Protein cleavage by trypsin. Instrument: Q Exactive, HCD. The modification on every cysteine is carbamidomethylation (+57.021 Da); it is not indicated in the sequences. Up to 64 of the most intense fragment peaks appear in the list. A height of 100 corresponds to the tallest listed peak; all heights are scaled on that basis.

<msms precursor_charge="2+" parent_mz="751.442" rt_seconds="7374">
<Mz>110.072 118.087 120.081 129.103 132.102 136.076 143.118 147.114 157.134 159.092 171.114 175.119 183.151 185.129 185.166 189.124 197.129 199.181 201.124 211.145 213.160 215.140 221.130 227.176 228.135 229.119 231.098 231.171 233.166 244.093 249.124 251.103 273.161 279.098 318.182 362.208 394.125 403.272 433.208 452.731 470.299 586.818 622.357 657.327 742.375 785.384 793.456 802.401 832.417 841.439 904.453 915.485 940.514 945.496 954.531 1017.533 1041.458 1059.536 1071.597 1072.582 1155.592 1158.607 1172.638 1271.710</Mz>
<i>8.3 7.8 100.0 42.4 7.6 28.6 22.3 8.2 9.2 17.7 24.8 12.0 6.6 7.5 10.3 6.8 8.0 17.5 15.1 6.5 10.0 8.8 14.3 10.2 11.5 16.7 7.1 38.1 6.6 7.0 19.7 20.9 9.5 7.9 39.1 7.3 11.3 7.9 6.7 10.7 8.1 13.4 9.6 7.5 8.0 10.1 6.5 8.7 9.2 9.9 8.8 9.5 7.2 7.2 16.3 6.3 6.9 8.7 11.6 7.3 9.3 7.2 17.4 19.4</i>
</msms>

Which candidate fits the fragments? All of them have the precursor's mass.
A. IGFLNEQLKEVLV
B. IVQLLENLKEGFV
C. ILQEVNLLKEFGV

A: IGFLNEQLKEVLV. b and y ions matched to peaks: 10 for A, 2 for B and 2 for C.

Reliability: 99%
Assigned peaks: y1 = 118.087, y2 = 231.171, y9 = 1071.597, b2 = 171.114, b3 = 318.182, b7 = 802.401, b8 = 915.485, b10 = 1172.638, b10 2+ = 586.818, b11 = 1271.710, y2-H2O = 213.160, b6-NH3 = 657.327, b7-NH3 = 785.384, b10-NH3 = 1155.592, a2 = 143.118, internal LKEV = 470.299, immonium F = 120.081